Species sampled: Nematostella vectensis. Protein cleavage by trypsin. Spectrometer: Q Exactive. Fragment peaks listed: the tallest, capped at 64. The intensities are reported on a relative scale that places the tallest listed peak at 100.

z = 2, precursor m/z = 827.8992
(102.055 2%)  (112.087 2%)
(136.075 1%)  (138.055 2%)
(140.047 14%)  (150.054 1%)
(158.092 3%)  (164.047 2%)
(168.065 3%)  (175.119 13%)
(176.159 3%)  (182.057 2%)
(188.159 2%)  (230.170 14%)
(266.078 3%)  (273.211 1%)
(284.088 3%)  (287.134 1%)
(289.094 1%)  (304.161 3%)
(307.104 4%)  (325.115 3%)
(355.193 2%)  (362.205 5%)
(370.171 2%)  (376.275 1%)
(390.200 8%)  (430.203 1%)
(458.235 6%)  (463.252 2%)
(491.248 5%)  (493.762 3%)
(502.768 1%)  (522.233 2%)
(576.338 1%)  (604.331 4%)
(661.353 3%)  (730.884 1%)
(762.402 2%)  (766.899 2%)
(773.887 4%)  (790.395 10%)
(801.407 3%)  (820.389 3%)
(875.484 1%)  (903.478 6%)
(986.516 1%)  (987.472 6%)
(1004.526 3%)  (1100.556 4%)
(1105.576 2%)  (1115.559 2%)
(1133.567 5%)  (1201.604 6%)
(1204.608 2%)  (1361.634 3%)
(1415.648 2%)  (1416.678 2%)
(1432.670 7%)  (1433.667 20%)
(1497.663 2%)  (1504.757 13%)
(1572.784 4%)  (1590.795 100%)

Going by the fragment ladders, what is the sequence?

The precursor at m/z 827.8992 with charge 2+ has a neutral mass of 1653.784 Da.

Stepping through the y ions from the C-terminus, beginning from water plus a proton (19.018):
y1 175.119: +156.101 = R
y2 304.161: +129.042 = E
y4 522.233: +218.072 = a gap, perhaps A + M(+15.99), or M + S
MH+ minus the last y ion: 1132.56 = a gap that this step does not resolve

b ions in order from the N-terminus, measured from a proton (1.007):
b1 390.200: +389.193 = C(+57.02) with the terminal +229.16
b2 491.248: +101.048 = T
b3 604.331: +113.083 = L/I
b4 661.353: +57.022 = G
b5 790.395: +129.042 = E
b6 903.478: +113.083 = L/I
b7 1004.526: +101.048 = T
b8 1133.567: +129.041 = E
b9 1204.608: +71.041 = A
Remainder from the last b ion to MH+ minus water: 432.17 = a gap that this step does not resolve

Given the precursor mass, the b ion at 1204.608 and the y ion at 304.161 break bonds that are 147.03 apart: M(+15.99)

The matched peptide reads (+229.16)-C(+57.02)TLGEITEAM(+15.99)ER and has a calculated mass of 1653.790 Da. These steps cannot tell L from I.

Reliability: fairly high, 90%
Annotated peaks: y1+ at 175.119; y2+ at 304.161; y4+ at 522.233; b1+ at 390.200; b2+ at 491.248; b3+ at 604.331; b4+ at 661.353; b5+ at 790.395; b6+ at 903.478; b7+ at 1004.526; b8+ at 1133.567; b9+ at 1204.608; y1-NH3+ at 158.092; y2-NH3+ at 287.134; y4-CH4SO+ at 458.235; y7-CH4SO+ at 801.407; y9-CH4SO+ at 987.472; y10-CH4SO+ at 1100.556; y11-CH4SO+ at 1201.604; b7-H2O+ at 986.516; b8-H2O+ at 1115.559; b11-CH4SO+ at 1416.678; a1+ at 362.205; a2+ at 463.252; a3+ at 576.338; a5+ at 762.402; a6+ at 875.484; a8+ at 1105.576; E immonium at 102.055; R-NH3 immonium at 112.087; tag ion at 230.170